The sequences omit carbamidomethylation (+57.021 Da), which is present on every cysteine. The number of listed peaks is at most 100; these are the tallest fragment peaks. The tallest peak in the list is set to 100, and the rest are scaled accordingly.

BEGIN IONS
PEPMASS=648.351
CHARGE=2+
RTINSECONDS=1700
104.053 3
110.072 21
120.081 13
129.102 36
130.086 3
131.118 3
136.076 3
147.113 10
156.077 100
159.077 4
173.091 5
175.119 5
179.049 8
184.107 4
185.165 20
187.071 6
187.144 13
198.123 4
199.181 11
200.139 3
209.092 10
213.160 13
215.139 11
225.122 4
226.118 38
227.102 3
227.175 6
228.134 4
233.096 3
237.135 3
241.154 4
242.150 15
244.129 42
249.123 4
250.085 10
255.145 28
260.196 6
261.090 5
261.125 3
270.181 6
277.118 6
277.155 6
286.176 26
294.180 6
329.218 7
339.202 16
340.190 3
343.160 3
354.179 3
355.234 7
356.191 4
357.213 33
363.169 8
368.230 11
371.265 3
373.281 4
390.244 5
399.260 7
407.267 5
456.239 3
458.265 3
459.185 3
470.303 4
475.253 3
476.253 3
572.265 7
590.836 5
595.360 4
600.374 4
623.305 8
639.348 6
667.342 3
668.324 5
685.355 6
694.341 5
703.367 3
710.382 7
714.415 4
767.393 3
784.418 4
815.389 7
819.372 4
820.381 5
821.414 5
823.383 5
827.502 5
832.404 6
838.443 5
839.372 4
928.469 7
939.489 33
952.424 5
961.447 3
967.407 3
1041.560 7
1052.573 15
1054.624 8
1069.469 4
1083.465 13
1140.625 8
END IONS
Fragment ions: H immonium at 110.072, y1 at 156.077, int LV-CO at 185.165, int IT-CO at 187.144, int IL-CO at 199.181, int NI-CO at 200.139, int LV at 213.160, int IT at 215.139, b2-H2O at 226.118, b2-NH3 at 227.102, int IL at 227.175, int NI at 228.134, y2-H2O at 237.135, b2 at 244.129, y2 at 255.145, a3 at 329.218, b3-H2O at 339.202, b3-NH3 at 340.190, int DNI at 343.160, b3 at 357.213, y3 at 368.230, b4 at 458.265, int TQDN at 459.185, y10++ at 590.836, y5 at 595.360, precursor-H2O++ at 639.348, y6 at 710.382, b7 at 815.389, y7-NH3 at 821.414, y7 at 838.443, b8 at 928.469, y8 at 939.489, b9 at 1041.560, y9 at 1052.573, b10 at 1140.625
Possible peptides:
- DKITQDNILVH, probability 99%
PTMs: none
Chemical formula: C56H94N16O19
Explained intensity: 56%
Backbone bonds with an ion: 10 of 10
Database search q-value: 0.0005
Precursor neutral mass: 1294.687 Da
Termini: one end was not made by the enzyme
Order not fixed by the main ion series: none

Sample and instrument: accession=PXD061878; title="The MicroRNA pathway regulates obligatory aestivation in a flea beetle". The material is from Psylliodes chrysocephalus. For digestion, trypsin was used. Peptides were fragmented with HCD and the spectra were recorded on Q Exactive.